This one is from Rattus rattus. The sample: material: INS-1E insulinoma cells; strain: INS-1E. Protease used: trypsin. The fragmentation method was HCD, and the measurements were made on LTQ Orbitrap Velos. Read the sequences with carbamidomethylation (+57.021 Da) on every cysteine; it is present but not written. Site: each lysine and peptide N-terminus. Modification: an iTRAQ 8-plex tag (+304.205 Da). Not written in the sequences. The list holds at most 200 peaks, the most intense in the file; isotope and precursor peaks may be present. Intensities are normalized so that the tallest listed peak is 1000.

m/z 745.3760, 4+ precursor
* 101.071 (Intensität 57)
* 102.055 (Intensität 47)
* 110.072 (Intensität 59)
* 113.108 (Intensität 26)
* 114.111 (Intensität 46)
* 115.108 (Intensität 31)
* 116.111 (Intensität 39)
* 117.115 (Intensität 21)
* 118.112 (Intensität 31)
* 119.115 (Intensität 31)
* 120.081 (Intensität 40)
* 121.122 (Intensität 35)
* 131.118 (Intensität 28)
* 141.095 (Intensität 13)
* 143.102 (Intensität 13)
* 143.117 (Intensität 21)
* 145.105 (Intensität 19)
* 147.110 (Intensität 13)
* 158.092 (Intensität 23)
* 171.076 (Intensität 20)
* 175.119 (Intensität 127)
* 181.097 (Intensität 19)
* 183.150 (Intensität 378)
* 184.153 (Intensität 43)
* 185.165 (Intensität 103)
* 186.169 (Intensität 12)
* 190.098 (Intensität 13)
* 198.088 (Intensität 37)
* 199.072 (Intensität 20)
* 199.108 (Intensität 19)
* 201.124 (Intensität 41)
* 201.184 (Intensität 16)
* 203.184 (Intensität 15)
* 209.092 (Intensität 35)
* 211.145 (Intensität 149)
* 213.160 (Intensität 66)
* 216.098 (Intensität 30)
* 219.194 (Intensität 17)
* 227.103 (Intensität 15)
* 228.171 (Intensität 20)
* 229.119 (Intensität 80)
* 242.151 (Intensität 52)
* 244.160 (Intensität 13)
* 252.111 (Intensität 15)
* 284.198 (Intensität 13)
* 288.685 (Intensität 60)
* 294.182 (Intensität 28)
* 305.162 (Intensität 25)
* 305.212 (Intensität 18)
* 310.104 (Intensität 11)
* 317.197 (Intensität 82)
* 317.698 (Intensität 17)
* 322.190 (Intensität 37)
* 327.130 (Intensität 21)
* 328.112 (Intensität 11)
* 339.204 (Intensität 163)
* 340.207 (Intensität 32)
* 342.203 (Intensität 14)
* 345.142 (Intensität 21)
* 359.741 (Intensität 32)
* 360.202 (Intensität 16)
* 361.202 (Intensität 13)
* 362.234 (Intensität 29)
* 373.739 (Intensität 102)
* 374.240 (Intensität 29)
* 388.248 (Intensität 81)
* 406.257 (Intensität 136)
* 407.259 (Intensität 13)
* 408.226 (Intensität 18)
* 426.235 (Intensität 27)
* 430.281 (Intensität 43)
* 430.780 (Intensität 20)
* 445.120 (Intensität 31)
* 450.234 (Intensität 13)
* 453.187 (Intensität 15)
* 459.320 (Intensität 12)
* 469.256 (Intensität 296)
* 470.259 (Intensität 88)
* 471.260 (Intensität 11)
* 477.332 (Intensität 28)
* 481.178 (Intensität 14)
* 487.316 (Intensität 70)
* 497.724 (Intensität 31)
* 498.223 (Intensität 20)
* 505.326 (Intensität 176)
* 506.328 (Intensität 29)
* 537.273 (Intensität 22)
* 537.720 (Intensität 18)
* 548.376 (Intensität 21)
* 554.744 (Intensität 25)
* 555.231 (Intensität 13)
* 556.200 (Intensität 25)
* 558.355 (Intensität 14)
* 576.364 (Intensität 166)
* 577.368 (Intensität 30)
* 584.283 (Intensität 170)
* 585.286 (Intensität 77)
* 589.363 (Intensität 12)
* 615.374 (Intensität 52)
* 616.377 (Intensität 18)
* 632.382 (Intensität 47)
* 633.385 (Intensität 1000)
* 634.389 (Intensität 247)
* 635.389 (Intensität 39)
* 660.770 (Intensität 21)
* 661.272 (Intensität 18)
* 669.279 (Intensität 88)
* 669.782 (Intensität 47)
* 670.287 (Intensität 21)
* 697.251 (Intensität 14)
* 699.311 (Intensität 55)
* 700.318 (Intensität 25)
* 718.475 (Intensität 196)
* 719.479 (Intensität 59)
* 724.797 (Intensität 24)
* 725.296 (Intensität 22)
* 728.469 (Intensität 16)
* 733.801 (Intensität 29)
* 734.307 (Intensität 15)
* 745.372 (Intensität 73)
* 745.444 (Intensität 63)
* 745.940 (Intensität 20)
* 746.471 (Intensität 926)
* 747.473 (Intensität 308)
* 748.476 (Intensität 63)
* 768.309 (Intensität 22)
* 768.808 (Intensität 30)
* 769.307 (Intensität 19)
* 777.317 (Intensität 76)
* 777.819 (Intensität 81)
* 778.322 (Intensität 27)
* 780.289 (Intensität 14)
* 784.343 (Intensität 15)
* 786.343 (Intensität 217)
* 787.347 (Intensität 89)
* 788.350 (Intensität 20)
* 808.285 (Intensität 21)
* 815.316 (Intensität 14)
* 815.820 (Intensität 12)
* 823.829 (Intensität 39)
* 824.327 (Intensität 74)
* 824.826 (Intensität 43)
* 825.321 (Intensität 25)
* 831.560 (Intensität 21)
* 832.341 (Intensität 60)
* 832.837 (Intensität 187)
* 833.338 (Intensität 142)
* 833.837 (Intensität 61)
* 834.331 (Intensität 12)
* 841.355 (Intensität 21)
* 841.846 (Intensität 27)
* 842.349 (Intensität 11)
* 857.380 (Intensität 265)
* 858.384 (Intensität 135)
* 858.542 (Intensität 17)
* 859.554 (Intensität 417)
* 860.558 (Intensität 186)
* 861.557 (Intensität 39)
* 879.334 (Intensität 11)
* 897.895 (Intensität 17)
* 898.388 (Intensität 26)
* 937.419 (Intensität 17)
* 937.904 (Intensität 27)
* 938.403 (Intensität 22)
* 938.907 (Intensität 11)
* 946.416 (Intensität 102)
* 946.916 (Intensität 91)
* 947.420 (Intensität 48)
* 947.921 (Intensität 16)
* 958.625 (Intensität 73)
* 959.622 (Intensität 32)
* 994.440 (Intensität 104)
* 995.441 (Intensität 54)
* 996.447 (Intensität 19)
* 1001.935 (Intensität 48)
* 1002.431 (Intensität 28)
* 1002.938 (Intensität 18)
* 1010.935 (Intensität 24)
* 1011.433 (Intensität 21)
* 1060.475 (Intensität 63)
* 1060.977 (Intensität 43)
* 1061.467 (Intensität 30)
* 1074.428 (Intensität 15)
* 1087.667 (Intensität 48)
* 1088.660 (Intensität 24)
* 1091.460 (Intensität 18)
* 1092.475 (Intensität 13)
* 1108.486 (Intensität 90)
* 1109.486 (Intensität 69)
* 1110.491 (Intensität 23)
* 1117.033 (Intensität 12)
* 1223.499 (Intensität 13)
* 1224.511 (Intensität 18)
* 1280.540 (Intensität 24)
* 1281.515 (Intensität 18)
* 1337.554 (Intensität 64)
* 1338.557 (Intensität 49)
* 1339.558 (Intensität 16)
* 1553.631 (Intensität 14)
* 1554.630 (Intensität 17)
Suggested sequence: TVAGIIVEPIQSEGGDNHASDDFFR
Posterior probability: 0.99
Modifications: only the fixed ones
Monoisotopic mass: 2977.4724 Da
Precursor error: +0.8 ppm
Intensity explained: 74%
Bond coverage: 23 of 24
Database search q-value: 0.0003
Protein match: 4-aminobutyrate aminotransferase, mitochondrial (Abat, P50554)
Protein positions: 286-310
Neutral mass: 2977.475 Da
Residues whose order the peaks leave open: none
Assignments: b4 = 633.385, b6 = 859.554, int(PI-CO) = 183.150, y3 = 469.256, y7 = 857.380, b4+i = 634.389, y6 = 786.343, y15-NH3^2 = 832.837, b6+i = 860.558, b2 = 505.326, y4 = 584.283, b3 = 576.364, int(PIQ) = 339.204, int(PI) = 211.145, y15-NH3^2+i = 833.338, b1 = 406.257, y7+i = 858.384, y1 = 175.119, y8 = 994.440, int(IV-CO) = 185.165, y17^2 = 946.416, y17^2+i = 946.916, y9 = 1108.486, y6+i = 787.347, y12^2 = 669.279, y3+i = 470.259, y14^2+i = 777.819, int(VE) = 229.119, y4+i = 585.286, y14^2 = 777.317, precursor^4 = 745.372, b7 = 958.625, b2-H2O = 487.316, y9+i = 1109.486, int(IV) = 213.160, y12 = 1337.554, y19^2 = 1060.475, y15-NH3^2+2i = 833.837, y15-H2O^2 = 832.341, immonium H = 110.072, immonium Q = 101.071, y5 = 699.311, y8+i = 995.441, b4-H2O = 615.374, int(IQ) = 242.151, y12+i = 1338.557, y18-H2O^2 = 1001.935, b8 = 1087.667, y17^2+2i = 947.420, y12^2+i = 669.782, immonium E = 102.055, reporter = 114.111, y19^2+i = 1060.977, int(PI-CO)+i = 184.153, int(VE-CO) = 201.124, reporter = 116.111, b6+2i = 861.557, b4+2i = 635.389, int(QS-H2O) = 198.088, y2 = 322.190, int(EP-H2O) = 209.092, reporter = 121.122, int(PIQ)+i = 340.207, b7+i = 959.622, reporter = 118.112, reporter = 119.115, y8^2 = 497.724, reporter = 115.108, y14-NH3^2 = 768.808, b3+i = 577.368, y19^2+2i = 1061.467, int(QS) = 216.098, y13^2 = 733.801, b2+i = 506.328, y18-H2O^2+i = 1002.431, a2 = 477.332, y14^2+2i = 778.322, int(PIQS) = 426.235, y17-NH3^2 = 937.904, y15^2+i = 841.846, y16^2+i = 898.388, reporter = 113.108, y5+i = 700.318, y2-NH3 = 305.162, y9^2 = 554.744, b8+i = 1088.660, y18^2 = 1010.935, y13-H2O^2 = 724.797, y11 = 1280.540, y1-NH3 = 158.092, y9+2i = 1110.491, y13-H2O^2+i = 725.296, y17-NH3^2+i = 938.403, reporter = 117.115, a3 = 548.376, y18^2+i = 1011.433, y12^2+2i = 670.287, y15^2 = 841.355, int(QSE) = 345.142, int(QSE-H2O) = 327.130, y12-NH3^2 = 660.770, a6 = 831.560, y8^2+i = 498.223, y6+2i = 788.350, y8+2i = 996.447, y14-NH3^2+i = 769.307, int(EP-CO) = 199.108, y18-H2O^2+2i = 1002.938, b4-H2O+i = 616.377, y12-NH3^2+i = 661.272, whole tag = 305.212, y9-NH3 = 1091.460, y10+i = 1224.511, y17-H2O^2 = 937.419, y16^2 = 897.895, y14+i = 1554.630, y17^2+3i = 947.921, y12+2i = 1339.558, b5-H2O = 728.469, y13^2+i = 734.307, int(NH) = 252.111, int(EP) = 227.103, b3-H2O = 558.355, y14 = 1553.631, int(IVE) = 342.203, y10 = 1223.499, int(GII) = 284.198, b1+i = 407.259, y9-NH3+i = 1092.475, int(IV-CO)+i = 186.169, y15-NH3^2+3i = 834.331, y17-NH3^2+2i = 938.907, y3+2i = 471.260, y15^2+2i = 842.349